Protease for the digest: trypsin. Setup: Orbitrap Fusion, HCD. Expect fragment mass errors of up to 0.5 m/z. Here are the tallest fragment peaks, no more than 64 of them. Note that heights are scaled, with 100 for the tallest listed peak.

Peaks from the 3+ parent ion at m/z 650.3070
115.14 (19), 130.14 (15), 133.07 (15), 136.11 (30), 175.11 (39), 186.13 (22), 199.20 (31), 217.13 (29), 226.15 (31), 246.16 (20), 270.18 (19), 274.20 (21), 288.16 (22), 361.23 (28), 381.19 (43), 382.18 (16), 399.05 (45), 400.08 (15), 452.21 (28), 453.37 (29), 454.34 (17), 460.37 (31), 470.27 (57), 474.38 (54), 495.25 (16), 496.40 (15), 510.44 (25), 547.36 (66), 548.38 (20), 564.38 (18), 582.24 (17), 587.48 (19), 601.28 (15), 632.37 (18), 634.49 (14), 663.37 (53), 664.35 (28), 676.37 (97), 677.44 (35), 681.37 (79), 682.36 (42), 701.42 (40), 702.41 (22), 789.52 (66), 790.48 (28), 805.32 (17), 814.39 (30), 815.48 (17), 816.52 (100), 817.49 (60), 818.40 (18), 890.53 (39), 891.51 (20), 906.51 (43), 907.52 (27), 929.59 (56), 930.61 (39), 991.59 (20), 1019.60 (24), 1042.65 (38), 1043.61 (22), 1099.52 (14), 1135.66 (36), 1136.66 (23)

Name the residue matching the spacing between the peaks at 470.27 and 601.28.
It works out to 131.01, which fits methionine (M) (residue mass 131.04).

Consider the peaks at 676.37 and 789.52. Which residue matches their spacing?
The separation is 113.15, consistent with leucine or isoleucine (L/I) at residue mass 113.08.

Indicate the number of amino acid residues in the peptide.
A total of 18 residues.

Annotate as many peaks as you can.
mz,ion
175.11,y1
274.20,y2
460.37,y3
547.36,y4
676.37,y5
789.52,y6
890.53,y7
991.59,y8
1135.66,y10
270.18,b3
470.27,b5
601.28,b6
814.39,b8
381.19,b4-H2O
452.21,b5-H2O
548.38,y4 13C
677.44,y5 13C
790.48,y6 13C
815.48,b8 13C
891.51,y7 13C
1136.66,y10 13C

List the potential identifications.
* (pyro)-QASEAMNVGSTTLESWVR - 99%

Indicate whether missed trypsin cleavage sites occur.
There are none.

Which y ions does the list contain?
y1, y2, y3, y4, y5, y6, y7, y8 and y10.